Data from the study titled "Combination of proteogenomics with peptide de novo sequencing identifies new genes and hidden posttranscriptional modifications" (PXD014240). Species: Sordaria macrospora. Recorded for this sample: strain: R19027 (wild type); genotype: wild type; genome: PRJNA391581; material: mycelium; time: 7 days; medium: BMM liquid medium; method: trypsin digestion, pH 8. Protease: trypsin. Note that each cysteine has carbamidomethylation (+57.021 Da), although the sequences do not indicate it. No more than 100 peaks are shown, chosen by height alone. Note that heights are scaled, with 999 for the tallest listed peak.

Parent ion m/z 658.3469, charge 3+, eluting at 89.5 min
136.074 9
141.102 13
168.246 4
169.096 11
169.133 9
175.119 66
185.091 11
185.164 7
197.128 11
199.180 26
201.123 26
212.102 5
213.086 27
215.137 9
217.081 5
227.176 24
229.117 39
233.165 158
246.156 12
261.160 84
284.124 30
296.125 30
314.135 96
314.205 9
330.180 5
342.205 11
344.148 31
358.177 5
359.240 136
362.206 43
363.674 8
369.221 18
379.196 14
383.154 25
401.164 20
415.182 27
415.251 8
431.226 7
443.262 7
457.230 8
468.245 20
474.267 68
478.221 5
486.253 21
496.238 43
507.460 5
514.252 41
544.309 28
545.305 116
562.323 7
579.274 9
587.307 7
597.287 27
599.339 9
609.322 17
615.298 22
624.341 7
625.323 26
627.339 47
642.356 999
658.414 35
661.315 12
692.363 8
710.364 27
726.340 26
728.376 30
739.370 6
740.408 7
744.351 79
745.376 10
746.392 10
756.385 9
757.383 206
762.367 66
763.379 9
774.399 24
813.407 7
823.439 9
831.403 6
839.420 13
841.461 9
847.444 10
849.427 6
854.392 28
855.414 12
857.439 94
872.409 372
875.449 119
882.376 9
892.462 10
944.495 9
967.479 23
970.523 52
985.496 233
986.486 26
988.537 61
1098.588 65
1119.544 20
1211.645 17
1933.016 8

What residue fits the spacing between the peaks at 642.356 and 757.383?
That is a gap of 115.027, so it matches aspartate (D) (residue mass 115.027).

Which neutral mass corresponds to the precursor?
1972.019 Da, from (m/z − 1.00728) × 3.

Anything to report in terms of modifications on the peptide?
None.

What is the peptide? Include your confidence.
FITPDTSLLLDDPADLAR, almost certain, 99%

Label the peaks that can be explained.
175.119 y1 +R, 246.156 y2 +A, 359.240 y3 +L, 474.267 y4 +D, 545.305 y5 +A, 642.356 y6 +P, 757.383 y7 +D, 379.196 y7++, 872.409 y8 +D, 985.496 y9 +L, 1098.588 y10 +L, 609.322 y17+++, 261.160 b2 +FI, 362.206 b3 +T, 762.367 b7, 875.449 b8 +L, 988.537 b9 +L, 624.341 y6-H2O, 739.370 y7-H2O, 854.392 y8-H2O, 967.479 y9-H2O, 744.351 b7-H2O, 857.439 b8-H2O, 970.523 b9-H2O, 233.165 a2, 141.102 PA-CO internal, 169.096 PA internal, 185.091 PD-CO internal, 197.128 IT-H2O internal, 199.180 LL-CO internal, 201.123 SL internal, 213.086 PD internal, 215.137 IT internal, 217.081 DT internal, 227.176 LL internal, 229.117 LD internal, 284.124 DPA internal, 296.125 TPD-H2O internal, 314.135 TPD internal, 314.205 SLL internal, 342.205 LLD internal, 344.148 LDD internal, 401.164 PDTS internal, 415.182 TPDT internal, 457.230 LLDD internal, 468.245 PADLA internal, 514.252 PDTSL internal, 627.339 PDTSLL internal